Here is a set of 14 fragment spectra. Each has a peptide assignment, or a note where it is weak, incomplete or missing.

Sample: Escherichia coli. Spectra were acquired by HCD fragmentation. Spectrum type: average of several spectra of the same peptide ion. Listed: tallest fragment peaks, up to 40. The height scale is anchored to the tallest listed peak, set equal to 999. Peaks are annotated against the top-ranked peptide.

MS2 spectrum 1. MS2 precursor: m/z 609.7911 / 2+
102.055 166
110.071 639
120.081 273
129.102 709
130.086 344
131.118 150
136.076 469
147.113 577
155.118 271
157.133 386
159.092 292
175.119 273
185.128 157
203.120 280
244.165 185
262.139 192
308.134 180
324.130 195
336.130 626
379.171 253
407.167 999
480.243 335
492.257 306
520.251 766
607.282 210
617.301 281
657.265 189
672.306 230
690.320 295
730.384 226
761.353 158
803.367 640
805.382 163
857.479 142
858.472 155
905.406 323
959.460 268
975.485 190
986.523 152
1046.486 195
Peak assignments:
- y1 +K, 147.113
- y2 +D, 262.139
- y4 +FA, 480.243
- y5 +H, 617.301
- y7 +GE, 803.367
- y9 +GV, 959.460
- y10 +S, 1046.486
- y1-H2O, 129.102
- y1-NH3, 130.086
- internal GEH, 324.130
- immonium E, 102.055
- immonium H, 110.071
- immonium F, 120.081
Candidate sequences: {"TASGVGEHFADK": 0.99}

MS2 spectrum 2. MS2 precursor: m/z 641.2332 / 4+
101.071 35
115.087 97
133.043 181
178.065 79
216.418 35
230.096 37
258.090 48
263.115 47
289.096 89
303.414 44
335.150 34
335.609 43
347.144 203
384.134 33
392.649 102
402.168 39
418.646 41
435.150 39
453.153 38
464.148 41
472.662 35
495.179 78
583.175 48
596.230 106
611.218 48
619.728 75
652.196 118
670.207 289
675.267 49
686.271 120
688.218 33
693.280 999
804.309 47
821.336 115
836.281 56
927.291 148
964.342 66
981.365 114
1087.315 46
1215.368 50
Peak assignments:
- y2 +C[Carbamidomethyl]R, 335.150
- y3 +C[Carbamidomethyl], 495.179
- y4 +T, 596.230
- y10++, 686.271
- y12-H2O++, 821.336
- immonium Q, 101.071
- immonium C(cam), 133.043
Candidate sequences: {"THC[Carbamidomethyl]C[Carbamidomethyl]SPC[Carbamidomethyl]C[Carbamidomethyl]QPTC[Carbamidomethyl]C[Carbamidomethyl]RTTC[Carbamidomethyl]C[Carbamidomethyl]R": 0.60, "other": 0.40}

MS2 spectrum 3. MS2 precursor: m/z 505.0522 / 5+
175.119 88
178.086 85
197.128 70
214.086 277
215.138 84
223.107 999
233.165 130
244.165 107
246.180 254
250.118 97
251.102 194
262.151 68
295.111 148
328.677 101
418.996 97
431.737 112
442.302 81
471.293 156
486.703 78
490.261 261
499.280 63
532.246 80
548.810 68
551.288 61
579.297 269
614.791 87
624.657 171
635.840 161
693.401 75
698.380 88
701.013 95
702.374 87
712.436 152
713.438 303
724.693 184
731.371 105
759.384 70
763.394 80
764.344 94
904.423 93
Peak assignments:
- y2 +VK, 246.180
- y4 +PV, 442.302
- y6 +HN, 693.401
- y14++, 759.384
- y17+++ +PEK, 624.657
- y19+++ +ND, 701.013
- y20+++ +A, 724.693
- b2 +SY, 251.102
- a2, 223.107
Candidate sequences: {"SYVANDPEKASDEAHTIHNPVVK": 0.90}

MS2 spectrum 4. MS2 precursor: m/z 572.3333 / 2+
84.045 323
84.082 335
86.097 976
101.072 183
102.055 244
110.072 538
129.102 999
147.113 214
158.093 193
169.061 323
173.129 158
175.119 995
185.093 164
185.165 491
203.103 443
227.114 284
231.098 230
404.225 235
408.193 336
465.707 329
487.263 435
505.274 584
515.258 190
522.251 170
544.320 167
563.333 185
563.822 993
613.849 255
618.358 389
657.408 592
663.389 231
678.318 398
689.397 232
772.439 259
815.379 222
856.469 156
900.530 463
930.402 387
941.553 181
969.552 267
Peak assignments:
- y1 +R, 175.119
- y5, 544.320
- y6 +L, 657.408
- y7 +D, 772.439
- y8 +K, 900.530
- b4, 487.263
- b8, 856.469
- b9 +I, 969.552
- y1-NH3, 158.093
- b2-NH3, 227.114
- a9, 941.553
- prec-H2O++, 563.333
- prec-NH3++, 563.822
- immonium K-NH3, 84.082
- immonium L/I, 86.097
Candidate sequences: {"SRKDLANAIR": 0.99}

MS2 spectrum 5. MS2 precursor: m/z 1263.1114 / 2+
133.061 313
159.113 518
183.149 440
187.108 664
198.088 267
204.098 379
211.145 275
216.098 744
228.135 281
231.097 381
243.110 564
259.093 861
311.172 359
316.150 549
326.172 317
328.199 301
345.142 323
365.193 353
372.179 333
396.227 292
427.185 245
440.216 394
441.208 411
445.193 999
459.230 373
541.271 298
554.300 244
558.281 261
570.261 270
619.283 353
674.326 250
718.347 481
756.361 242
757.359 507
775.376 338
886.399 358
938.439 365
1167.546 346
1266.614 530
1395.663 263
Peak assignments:
- b6, 619.283
- b7 +V, 718.347
- b8 +G, 775.376
- b9 +Y, 938.439
- b12 +TAG, 1167.546
- b13 +V, 1266.614
- b14 +E, 1395.663
- b8-H2O, 757.359
- a3, 228.135
- internal GQG, 243.110
- internal PEV, 326.172
- internal PLGQ, 396.227
Candidate sequences: {"TPGHPEVGYTAGVETTTGPLGQGIAN[Deamidated]": 0.55, "TPGHPEVGYTAGVETTTGPLGQ[Deamidated]GIAN": 0.30}

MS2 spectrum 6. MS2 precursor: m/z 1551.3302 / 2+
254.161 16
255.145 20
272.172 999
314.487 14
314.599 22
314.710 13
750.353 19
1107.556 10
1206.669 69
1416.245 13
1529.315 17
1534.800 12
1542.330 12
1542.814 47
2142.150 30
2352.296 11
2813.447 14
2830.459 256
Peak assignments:
- y2 +PR, 272.172
- y6, 750.353
- y9 +PFI, 1107.556
- y22++, 1206.669
- b22, 2352.296
- b26, 2830.459
- y2-H2O, 254.161
- y2-NH3, 255.145
- b26-NH3, 2813.447
- prec-H2O++, 1542.330
- prec-NH3++, 1542.814
Candidate sequences: {"TVINFDNAIIAAGSRPIQLPFIPHEDPR": 0.60, "other": 0.40}

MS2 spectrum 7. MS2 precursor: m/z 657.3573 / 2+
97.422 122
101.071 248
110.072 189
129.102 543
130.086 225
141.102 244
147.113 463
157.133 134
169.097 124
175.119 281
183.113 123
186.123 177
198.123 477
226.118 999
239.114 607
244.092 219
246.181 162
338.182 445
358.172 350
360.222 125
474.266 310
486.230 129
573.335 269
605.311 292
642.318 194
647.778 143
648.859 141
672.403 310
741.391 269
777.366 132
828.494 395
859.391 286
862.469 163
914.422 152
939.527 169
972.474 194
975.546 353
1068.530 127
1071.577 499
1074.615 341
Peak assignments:
- y1 +R, 175.119
- b2 +TH, 239.114
- b3 +V, 338.182
- prec-NH3++, 648.859
- immonium H, 110.072
Candidate sequences: {"THVIN[Deamidated]VSHHLR": 0.75, "GDKPQQETLAVK": 0.05, "other": 0.20}

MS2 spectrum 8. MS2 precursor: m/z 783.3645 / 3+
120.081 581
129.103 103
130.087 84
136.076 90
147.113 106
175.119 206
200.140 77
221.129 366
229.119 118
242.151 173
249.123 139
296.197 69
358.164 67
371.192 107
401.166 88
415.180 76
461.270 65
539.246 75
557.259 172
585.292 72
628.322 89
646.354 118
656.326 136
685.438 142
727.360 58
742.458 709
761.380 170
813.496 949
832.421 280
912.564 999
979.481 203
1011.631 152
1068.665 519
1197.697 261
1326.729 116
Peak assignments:
- y1 +K, 147.113
- y4 +NTV, 461.270
- y6 +NA, 646.354
- y7 +D, 761.380
- y8 +A, 832.421
- y9 +F, 979.481
- b2 +TF, 249.123
- y1-H2O, 129.103
- y1-NH3, 130.087
- a2, 221.129
- immonium F, 120.081
Candidate sequences: {"TFNLNSDFQSSQFADNANTVK": 0.90}

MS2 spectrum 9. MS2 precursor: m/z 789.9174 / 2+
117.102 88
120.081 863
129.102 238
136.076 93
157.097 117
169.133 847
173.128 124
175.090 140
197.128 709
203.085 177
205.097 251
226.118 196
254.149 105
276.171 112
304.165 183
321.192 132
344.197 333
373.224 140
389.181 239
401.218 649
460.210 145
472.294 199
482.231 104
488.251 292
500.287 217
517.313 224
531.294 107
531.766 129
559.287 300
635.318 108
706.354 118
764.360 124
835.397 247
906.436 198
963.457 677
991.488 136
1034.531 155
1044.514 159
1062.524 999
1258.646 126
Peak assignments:
- y1-H2O, 129.102
- a2, 173.128
Candidate sequences: {"TVEELLAAHNPWAK": 0.60, "AMERDGQLVFTRR": 0.15, "other": 0.25}

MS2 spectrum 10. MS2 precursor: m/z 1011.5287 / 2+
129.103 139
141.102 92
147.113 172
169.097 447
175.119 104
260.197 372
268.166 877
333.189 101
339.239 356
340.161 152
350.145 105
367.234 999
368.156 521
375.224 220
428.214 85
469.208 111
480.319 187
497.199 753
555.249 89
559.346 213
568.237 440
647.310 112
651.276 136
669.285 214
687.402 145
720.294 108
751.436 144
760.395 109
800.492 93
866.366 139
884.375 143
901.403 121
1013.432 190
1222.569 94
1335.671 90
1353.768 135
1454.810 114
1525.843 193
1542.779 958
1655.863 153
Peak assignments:
- y1 +K, 147.113
- y2 +L, 260.197
- y3 +D, 375.224
- y5 +AI, 559.346
- y6 +Q, 687.402
- y7 +L, 800.492
- y12, 1353.768
- y13 +T, 1454.810
- y14 +A, 1525.843
- b3 +[Acetyl]-STH, 368.156
- b4 +E, 497.199
- b5 +A, 568.237
- b6 +T, 669.285
- b8 +SQ, 884.375
- b10++ +QP, 555.249
- b11 +L, 1222.569
- b12 +L, 1335.671
- y1-H2O, 129.103
- b3-H2O, 350.145
- b6-H2O, 651.276
- b8-H2O, 866.366
- a3, 340.161
- a4, 469.208
- internal QAID, 428.214
Candidate sequences: {"[Acetyl]-STHEATSQQPLLQAIDLK": 0.99}

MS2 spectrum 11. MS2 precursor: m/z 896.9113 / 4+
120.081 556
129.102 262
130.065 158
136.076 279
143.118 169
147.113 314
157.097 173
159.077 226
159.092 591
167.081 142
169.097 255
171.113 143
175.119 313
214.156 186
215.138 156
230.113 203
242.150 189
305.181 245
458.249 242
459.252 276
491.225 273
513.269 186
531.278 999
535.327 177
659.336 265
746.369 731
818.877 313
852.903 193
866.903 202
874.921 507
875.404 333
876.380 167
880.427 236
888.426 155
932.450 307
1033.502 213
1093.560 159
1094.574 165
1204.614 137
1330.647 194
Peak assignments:
- y1 +K, 147.113
- y3 +GT, 305.181
- y5 +PE, 531.278
- y7 +GA, 659.336
- y8 +S, 746.369
- y9 +W, 932.450
- y10 +T, 1033.502
- y13 +PSL, 1330.647
- b2 +TG, 159.077
- y1-H2O, 129.102
- y5-H2O, 513.269
- internal AP, 169.097
- internal QL-CO, 214.156
- internal LT, 215.138
- internal QL, 242.150
- immonium F, 120.081
- immonium W, 159.092
Candidate sequences: {"TGEQLTTSHVFSGFGC[Carbamidomethyl]EGGNTSPSLTWSGAPEGTK": 0.90}

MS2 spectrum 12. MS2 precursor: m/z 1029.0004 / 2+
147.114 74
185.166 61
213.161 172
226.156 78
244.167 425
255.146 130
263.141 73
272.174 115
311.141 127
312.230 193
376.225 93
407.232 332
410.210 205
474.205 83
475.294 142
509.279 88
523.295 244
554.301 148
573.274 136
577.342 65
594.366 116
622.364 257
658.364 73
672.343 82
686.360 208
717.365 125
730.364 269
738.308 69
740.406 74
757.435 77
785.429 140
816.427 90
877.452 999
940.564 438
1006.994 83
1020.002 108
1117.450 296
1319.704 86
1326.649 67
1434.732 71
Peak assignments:
- y2 +PR, 272.174
- y9, 940.564
- y12 +TYD, 1319.704
- y13 +D, 1434.732
- y15++ +YR, 877.452
- b6, 738.308
- b9 +TYD, 1117.450
- y2-NH3, 255.146
- prec-H2O++, 1020.002
Candidate sequences: {"STDYRDTYDASLLQGVPR": 0.90}

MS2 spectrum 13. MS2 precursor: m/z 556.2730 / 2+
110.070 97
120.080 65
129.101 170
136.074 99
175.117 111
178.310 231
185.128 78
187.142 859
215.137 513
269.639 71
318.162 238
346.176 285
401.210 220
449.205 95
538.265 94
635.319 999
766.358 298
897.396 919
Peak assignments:
- y1 +R, 175.117
- y3 +PE, 401.210
- y4 +H, 538.265
- y4++, 269.639
- y5 +P, 635.319
- y5++, 318.162
- y6 +M, 766.358
- y7 +M, 897.396
- y7++, 449.205
- b2 +TI, 215.137
- b3 +M, 346.176
- a2, 187.142
- immonium H, 110.070
Candidate sequences: {"TIMMPHPER": 0.99}

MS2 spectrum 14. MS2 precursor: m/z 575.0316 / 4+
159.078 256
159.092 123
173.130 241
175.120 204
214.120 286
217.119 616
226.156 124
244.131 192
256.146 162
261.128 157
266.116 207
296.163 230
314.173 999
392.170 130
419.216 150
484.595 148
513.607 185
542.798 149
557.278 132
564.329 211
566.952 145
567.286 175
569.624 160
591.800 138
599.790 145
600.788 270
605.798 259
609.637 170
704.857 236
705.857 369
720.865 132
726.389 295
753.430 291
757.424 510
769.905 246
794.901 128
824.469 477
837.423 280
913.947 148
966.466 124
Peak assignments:
- y1 +R, 175.120
- y4 +NFK, 564.329
- y7 +GSE, 837.423
- y7++, 419.216
- y8 +E, 966.466
- y9++ +F, 557.278
- y12++ +PKL, 726.389
- y12+++, 484.595
- y13++ +S, 769.905
- y13+++, 513.607
Candidate sequences: {"TQLN[Deamidated]N[Deamidated]GESPKLFEGSENFKR": 0.90}